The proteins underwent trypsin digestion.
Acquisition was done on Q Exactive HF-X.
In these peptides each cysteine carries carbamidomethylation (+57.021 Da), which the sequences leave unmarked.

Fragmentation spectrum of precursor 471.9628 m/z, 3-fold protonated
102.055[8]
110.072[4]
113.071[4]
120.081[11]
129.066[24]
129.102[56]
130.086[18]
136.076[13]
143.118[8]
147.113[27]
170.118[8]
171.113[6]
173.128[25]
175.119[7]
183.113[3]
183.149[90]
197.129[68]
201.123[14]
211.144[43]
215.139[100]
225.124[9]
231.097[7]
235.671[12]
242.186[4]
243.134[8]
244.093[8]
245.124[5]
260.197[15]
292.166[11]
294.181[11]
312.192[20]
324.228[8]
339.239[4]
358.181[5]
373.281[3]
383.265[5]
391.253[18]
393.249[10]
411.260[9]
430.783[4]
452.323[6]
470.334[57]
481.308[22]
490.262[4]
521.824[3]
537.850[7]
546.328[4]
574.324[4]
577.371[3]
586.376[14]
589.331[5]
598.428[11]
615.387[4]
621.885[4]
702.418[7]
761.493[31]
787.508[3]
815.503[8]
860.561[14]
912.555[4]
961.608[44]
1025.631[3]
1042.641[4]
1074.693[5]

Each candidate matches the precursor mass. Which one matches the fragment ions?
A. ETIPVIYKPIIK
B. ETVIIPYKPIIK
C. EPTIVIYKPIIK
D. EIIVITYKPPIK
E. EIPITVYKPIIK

The answer is E. Matching the b and y ions to the spectrum gives 8 for A, 8 for B, 7 for C, 4 for D and 15 for E.

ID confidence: very high, 99%
Ions assigned:
215.14 a2
183.15 int(IP-CO)
470.33 y4
129.10 y1-H2O
961.61 y8
211.14 int(IP)
761.49 y6
147.11 y1
173.13 int(TV-CO)
481.31 y8 2+
312.19 a3
130.09 y1-NH3
391.25 y10 3+
260.20 y2
586.38 y10 2+
201.12 int(TV)
860.56 y7
136.08 imm Y
235.67 y4 2+
598.43 y5
292.17 int(YK)
225.12 b2-H2O
411.26 int(PITV)
324.23 int(IPI)
102.06 a1
243.13 b2
537.85 y9 2+
702.42 int(PITVYK)
452.32 y4-H2O
1074.69 y9
430.78 y7 2+
242.19 y2-H2O
574.32 int(PITVY)
339.24 int(KPI)
183.11 int(TV-H2O)
373.28 y3
577.37 y10-H2O 2+